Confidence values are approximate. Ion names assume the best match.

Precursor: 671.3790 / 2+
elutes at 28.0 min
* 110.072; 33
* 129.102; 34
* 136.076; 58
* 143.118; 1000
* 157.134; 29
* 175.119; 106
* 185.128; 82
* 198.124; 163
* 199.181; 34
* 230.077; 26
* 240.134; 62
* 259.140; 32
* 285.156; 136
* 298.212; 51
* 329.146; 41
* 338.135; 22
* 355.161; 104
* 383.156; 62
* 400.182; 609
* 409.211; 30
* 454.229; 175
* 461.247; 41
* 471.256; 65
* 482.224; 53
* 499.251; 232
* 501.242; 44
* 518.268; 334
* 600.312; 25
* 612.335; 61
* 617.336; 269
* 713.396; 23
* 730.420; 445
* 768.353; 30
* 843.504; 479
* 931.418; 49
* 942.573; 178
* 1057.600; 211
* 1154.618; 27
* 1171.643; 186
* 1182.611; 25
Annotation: {"175.119": "y1 +R", "461.247": "y4 +GQT", "518.268": "y5 +G", "617.336": "y6 +V", "730.420": "y7 +L", "843.504": "y8 +I", "942.573": "y9 +V", "1057.600": "y10 +D", "1171.643": "y11 +N", "285.156": "b2 +(cam)-IN", "400.182": "b3 +D", "499.251": "b4 +V", "612.335": "b5 +I", "259.140": "y2-NH3", "501.242": "y5-NH3", "600.312": "y6-NH3", "713.396": "y7-NH3", "1154.618": "y11-NH3", "383.156": "b3-NH3", "482.224": "b4-NH3", "143.118": "a1", "471.256": "a4", "230.077": "int. ND", "329.146": "int. NDV"}
Assignment: (cam)-INDVILVGGQTR
Reliability: 85%
PTMs: carbamidomethylation on the N-terminus
Elemental formula: C57H100N18O19
Calculated mass: 1340.7412 Da
Precursor mass error: +1.7 ppm
Bond coverage: 9 of 11
Precursor neutral mass: 1340.743 Da

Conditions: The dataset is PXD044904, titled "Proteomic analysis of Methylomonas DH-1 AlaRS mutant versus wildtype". Sampled organism(s): Methylomonas sp. The study asks why a single-point mutation (L219M) in alanyl-tRNA synthetase raises lactate tolerance in the methanotroph Methylomonas sp. DH-1. Whole-cell proteomes of strains carrying wild-type AlaRS or AlaRS L219M were compared under normal growth and lactate stress. Sample conditions: strain: DH-1; material: cells; medium: nitrate mineral salts medium with 20% methane. Proteolysis was carried out with trypsin. The measurements used Q Exactive Plus as the mass spectrometer and HCD for fragmentation.